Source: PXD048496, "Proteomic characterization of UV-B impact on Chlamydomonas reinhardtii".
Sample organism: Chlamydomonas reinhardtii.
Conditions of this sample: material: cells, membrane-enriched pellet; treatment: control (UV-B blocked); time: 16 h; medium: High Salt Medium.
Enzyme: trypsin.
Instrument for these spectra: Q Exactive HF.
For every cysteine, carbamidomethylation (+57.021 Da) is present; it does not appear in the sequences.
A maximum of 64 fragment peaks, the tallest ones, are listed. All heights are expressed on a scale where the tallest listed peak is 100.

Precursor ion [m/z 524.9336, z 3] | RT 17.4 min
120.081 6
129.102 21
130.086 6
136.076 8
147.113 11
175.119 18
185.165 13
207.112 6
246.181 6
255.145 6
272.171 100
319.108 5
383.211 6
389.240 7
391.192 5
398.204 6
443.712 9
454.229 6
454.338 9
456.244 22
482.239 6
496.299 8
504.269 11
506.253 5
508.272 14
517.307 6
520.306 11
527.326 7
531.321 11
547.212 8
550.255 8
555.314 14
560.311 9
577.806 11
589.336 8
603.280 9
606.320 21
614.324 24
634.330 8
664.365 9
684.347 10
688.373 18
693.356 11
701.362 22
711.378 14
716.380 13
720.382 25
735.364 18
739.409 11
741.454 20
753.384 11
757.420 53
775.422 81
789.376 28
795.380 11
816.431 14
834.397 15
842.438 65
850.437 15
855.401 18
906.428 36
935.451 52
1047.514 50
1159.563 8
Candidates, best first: none found